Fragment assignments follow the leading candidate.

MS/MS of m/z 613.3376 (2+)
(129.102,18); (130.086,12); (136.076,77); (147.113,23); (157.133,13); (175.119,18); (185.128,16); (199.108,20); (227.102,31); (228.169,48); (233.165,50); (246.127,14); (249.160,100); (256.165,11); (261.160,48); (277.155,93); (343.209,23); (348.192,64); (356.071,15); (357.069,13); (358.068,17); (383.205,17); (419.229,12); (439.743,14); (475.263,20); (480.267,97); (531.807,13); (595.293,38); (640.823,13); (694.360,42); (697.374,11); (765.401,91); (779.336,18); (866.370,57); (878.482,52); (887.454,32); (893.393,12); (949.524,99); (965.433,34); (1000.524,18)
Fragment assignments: 175.12 is y1 +R, 343.21 is y3 +PA, 480.27 is y4 +H, 595.29 is y5 +D, 694.36 is y6 +V, 765.40 is y7 +A, 383.21 is y7++, 878.48 is y8 +L, 439.74 is y8++, 949.52 is y9 +A, 475.26 is y9++, 531.81 is y10++ +L, 277.16 is b2 +YL, 348.19 is b3 +A, 249.16 is a2, 157.13 is internal-LA-CO, 185.13 is internal-LA, 256.17 is internal-ALA, 136.08 is imm(Y)
Rank 1: YLALAVDHPAR (firm, 99%)
Modifications: none; Formula: C56H88N16O15; Error: -0.7 ppm; Matched intensity: 64%; Bond coverage: 9 of 10; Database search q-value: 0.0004; Precursor neutral mass: 1224.661 Da; Order not fixed by the main ion series: P9-A10

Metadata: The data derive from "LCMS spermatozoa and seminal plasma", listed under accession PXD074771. Organism: Equus caballus. Recorded for this sample: material: seminal plasma. The peptides come from proteins digested with trypsin. Note that the data were acquired on Q Exactive HF with HCD fragmentation.